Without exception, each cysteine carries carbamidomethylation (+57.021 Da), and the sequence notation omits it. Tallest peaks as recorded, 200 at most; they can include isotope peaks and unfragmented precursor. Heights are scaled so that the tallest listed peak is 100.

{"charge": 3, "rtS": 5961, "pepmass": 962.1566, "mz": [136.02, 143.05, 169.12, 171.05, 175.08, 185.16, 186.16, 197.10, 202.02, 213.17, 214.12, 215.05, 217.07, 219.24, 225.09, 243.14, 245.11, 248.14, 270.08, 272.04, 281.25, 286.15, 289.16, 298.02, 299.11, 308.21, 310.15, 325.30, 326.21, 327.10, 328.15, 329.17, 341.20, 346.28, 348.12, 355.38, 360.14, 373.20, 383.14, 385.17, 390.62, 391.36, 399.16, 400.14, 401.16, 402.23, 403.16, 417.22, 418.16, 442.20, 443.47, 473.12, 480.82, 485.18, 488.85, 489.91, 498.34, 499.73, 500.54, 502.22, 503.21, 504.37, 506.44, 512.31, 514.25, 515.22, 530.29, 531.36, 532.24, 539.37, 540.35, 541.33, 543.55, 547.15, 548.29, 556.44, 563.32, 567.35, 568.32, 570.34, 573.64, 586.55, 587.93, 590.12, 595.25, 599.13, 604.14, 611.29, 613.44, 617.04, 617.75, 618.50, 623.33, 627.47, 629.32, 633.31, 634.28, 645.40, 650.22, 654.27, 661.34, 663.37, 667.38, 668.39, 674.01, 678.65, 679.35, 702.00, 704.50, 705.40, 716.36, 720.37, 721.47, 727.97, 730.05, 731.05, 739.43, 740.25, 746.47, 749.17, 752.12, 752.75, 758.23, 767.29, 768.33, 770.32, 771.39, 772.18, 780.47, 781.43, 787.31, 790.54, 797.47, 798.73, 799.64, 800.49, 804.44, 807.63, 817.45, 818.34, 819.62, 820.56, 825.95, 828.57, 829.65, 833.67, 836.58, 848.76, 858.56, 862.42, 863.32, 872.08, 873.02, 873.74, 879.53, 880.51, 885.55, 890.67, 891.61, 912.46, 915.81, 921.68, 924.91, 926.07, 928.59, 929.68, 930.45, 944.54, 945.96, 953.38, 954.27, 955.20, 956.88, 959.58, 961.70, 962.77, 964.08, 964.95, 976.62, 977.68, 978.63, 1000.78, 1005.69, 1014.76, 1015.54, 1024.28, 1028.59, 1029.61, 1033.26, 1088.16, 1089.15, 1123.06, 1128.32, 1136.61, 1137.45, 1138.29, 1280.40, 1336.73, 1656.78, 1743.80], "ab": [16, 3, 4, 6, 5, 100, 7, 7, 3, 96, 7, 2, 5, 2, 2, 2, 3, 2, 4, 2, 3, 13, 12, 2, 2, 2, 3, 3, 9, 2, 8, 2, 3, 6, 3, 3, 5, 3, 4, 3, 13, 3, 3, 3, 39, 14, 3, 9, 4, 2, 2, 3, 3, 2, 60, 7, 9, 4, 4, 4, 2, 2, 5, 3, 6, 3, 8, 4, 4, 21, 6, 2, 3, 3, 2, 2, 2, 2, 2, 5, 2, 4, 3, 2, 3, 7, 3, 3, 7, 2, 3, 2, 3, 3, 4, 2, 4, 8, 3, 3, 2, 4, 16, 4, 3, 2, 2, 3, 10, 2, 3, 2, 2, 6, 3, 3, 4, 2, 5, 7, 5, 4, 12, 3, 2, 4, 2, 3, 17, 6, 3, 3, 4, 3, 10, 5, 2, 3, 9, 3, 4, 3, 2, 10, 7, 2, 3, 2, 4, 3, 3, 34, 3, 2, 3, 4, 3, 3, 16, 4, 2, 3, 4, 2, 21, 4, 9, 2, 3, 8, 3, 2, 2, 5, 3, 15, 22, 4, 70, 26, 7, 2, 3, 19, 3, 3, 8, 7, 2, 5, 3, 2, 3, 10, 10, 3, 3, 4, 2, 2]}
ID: LVLGDDPFTAISGGSEEGYPVLQHINR
Probability: 0.99
Lower-ranked matches: none close
Modifications: none; Bonds covered: 16 of 26; Protein match: Bacteriocin family protein (HKX05_05130, A0A7Y7QYR0); Location: 171-197; Observed mass: 2883.448 Da; Residues whose order the peaks leave open: L1-V2, G4-D5, P7-F8, T9-A10, G13-Y19
Peaks accounted for:
| m/z | ion |
|---|---|
| 136.02 | immonium Y |
| 175.08 | y1 |
| 185.16 | a2 |
| 213.17 | b2 |
| 289.16 | y2 |
| 326.21 | b3 |
| 390.62 | y6^2+ |
| 402.23 | y3 |
| 403.16 | y3 iso1 |
| 488.85 | y8^2+ |
| 498.34 | b5 |
| 539.37 | y4 |
| 540.35 | y4 iso1 |
| 667.38 | y5 |
| 668.39 | y5 iso1 |
| 758.23 | y21^3+ |
| 780.47 | y6 |
| 781.43 | y6 iso1 |
| 828.57 | y15^2+ |
| 872.08 | y16^2+ |
| 879.53 | y7 |
| 891.61 | y25^3+ |
| 928.59 | y17^2+ |
| 930.45 | a9 |
| 976.62 | y8 |
| 977.68 | y8 iso1 |
| 1014.76 | y19^2+ |
| 1136.61 | y21^2+ |

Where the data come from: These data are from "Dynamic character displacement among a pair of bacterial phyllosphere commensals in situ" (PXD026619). Species in the dataset: Rhizobium sp. Leaf68 and Sphingomonas sp. Leaf257. Protein digestion was performed with trypsin. Spectra were acquired by HCD fragmentation; the instrument was Orbitrap Fusion. The fragment scans are low resolution (about ±0.5 m/z).